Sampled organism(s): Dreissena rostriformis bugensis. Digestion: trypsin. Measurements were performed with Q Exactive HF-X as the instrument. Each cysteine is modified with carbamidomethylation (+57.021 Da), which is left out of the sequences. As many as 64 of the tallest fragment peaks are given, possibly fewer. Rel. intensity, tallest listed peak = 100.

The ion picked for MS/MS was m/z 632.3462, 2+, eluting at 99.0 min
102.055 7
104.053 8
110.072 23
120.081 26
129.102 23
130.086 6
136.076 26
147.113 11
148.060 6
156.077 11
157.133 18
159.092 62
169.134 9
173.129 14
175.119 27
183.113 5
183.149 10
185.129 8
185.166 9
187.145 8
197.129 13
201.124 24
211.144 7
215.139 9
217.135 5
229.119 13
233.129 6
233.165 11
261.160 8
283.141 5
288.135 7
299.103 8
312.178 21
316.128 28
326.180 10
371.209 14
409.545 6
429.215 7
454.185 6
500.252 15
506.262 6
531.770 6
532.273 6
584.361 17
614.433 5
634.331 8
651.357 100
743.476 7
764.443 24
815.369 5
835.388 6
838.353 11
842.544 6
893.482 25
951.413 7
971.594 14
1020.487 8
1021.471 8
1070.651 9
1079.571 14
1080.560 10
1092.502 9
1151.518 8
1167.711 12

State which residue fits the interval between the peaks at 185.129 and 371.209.
The residue matching the gap of 186.080 is tryptophan (W), residue mass 186.079.

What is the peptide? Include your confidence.
ALWEIPLEHR
P(correct): 99%
Competing matches: none in contention

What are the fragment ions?
ion	m/z
Imm-E	102.055
Imm-H	110.072
a2+	157.133
Imm-W	159.092
y1+	175.119
internal IP-CO	183.149
b2+	185.129
internal IP	211.144
internal WE-CO	288.135
y2+	312.178
internal WE	316.128
y5++	326.180
b3+	371.209
internal LWE	429.215
b4+	500.252
y8-NH3++	531.770
y8-NH3++ M+1	532.273
y5-NH3+	634.331
y5+	651.357
y6+	764.443
y7+	893.482
y8+	1079.571